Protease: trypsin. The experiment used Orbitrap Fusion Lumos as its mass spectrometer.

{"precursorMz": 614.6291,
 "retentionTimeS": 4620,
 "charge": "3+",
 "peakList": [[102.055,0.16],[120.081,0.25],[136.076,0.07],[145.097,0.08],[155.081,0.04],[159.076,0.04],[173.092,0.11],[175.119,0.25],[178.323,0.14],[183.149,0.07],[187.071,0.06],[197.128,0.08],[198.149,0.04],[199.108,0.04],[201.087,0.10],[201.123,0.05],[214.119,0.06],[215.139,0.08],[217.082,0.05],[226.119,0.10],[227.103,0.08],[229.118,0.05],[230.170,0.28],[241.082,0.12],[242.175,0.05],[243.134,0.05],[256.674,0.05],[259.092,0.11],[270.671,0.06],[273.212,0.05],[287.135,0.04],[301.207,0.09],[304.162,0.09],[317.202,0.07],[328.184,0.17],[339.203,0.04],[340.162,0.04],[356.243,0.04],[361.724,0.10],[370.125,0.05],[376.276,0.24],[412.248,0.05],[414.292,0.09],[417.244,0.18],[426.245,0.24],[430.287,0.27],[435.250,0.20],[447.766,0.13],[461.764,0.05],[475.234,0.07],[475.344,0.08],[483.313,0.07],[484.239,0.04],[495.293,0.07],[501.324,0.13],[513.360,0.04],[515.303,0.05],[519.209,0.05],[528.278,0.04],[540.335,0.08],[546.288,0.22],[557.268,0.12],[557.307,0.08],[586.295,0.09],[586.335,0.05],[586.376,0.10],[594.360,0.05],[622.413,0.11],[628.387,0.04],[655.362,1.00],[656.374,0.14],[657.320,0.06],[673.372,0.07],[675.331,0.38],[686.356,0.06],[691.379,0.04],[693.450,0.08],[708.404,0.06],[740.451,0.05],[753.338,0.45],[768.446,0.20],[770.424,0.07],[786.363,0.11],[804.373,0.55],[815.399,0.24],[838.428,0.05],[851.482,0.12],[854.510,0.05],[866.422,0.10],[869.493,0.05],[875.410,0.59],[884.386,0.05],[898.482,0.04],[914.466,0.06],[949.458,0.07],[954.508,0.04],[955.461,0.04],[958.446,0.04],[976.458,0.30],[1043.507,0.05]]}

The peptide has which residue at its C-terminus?
R (arginine).

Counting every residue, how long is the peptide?
It contains 14 residues.

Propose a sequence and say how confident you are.
1. (+229.16)-AIS(+79.97)GDLTAEEELER (99%)

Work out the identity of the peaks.
b5-H3PO4 at 655.362; y7 at 875.410; y6 at 804.373; b5 at 753.338; y5 at 675.331; y8 at 976.458; tag ion at 230.170; y1 at 175.119; y4 at 546.288; b6-H3PO4 at 768.446; y3 at 417.244; immonium E at 102.055; int EE-H2O at 241.082; int EE at 259.092; y6-H2O at 786.363; int TA at 173.092; b6 at 866.422; int AE at 201.087; b1 at 301.207; b2 at 414.292; y2 at 304.162; b4-H3PO4 at 540.335; int LT-H2O at 197.128; int TA-CO at 145.097; int LT at 215.139; b7-H2O at 949.458; b3-H3PO4 at 483.313; y5-H2O at 657.320; a6 at 838.428; int DL at 229.118; int EL at 243.134; a1 at 273.212; b7-H3PO4 at 869.493; int DL-CO at 201.123; y4-H2O at 528.278; int TA-H2O at 155.081; y8-H2O at 958.446; y2-NH3 at 287.135

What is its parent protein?
Voltage-dependent L-type calcium channel subunit alpha-1S (Cacna1s, Q02789), residues 1573 to 1586.